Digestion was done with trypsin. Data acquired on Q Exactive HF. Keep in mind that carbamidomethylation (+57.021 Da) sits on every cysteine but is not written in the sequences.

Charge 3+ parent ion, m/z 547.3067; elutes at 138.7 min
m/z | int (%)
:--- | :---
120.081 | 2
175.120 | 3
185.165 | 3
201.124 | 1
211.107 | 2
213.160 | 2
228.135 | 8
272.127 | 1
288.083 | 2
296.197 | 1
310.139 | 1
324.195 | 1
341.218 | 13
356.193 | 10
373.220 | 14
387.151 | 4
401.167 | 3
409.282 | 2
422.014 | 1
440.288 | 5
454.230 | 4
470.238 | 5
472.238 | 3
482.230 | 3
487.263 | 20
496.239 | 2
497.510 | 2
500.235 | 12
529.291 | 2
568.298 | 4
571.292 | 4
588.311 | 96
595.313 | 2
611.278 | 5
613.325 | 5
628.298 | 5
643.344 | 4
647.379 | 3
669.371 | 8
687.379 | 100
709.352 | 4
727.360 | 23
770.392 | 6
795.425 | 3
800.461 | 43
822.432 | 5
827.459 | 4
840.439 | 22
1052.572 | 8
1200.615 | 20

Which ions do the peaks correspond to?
{"175.12": "y1", "373.22": "y3", "487.26": "y4", "588.31": "y5", "687.38": "y6", "800.46": "y7", "1200.62": "y11", "228.14": "b2", "341.22": "b3", "440.29": "b4", "727.36": "b7", "840.44": "b8", "356.19": "y3-NH3", "470.24": "y4-NH3", "669.37": "y6-H2O", "211.11": "b2-NH3", "324.20": "b3-NH3", "595.31": "b6-NH3", "709.35": "b7-H2O", "822.43": "b8-H2O", "185.17": "IV-CO internal", "201.12": "VT internal", "213.16": "IV internal", "272.13": "VGD internal", "288.08": "GDD internal", "387.15": "VGDD internal", "401.17": "GDDL internal"}

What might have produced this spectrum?
VQIVGDDLLVTNPTR (confidence 99%)